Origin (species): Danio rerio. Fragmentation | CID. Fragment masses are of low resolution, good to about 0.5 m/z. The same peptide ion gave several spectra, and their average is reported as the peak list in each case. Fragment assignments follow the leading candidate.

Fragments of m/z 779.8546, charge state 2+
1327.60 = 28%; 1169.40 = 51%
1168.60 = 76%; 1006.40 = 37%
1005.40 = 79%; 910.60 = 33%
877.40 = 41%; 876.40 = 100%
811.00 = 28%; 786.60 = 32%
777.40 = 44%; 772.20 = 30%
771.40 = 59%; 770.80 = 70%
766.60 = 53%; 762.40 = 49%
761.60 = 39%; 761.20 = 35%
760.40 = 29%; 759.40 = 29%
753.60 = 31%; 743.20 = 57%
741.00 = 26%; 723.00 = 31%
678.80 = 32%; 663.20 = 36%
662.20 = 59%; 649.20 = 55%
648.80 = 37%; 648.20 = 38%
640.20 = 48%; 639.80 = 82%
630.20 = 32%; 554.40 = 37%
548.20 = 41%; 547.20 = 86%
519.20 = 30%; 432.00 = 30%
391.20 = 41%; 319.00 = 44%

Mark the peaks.
y8 (876.40) | y5 (547.20) | y9 (1005.40) | y10 (1168.60) | precursor-H2O 2+ (770.80) | y6 (662.20) | y10 13C (1169.40) | y3 (319.00) | y7 (777.40) | y8 13C (877.40) | y5 13C (548.20) | b3 (391.20) | y11 2+ (648.80) | b4 (554.40) | y9 13C (1006.40) | y4 (432.00) | y7-NH3 (760.40) | y7-H2O (759.40) | b11 (1327.60)

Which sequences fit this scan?
VYQYEVDDDLSGR
Match probability: 99%

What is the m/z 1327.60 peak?
m/z 1327.60 corresponds to b11, i.e. the first 11 residues (VYQYEVDDDLS), charge 1+.

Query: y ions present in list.
y3, y4, y5, y6, y7, y8, y9, y10 and y11.

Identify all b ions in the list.
b3, b4 and b11.

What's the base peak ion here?
It is y8 at m/z 876.40: the last 8 residues (VDDDLSGR), charge 1+.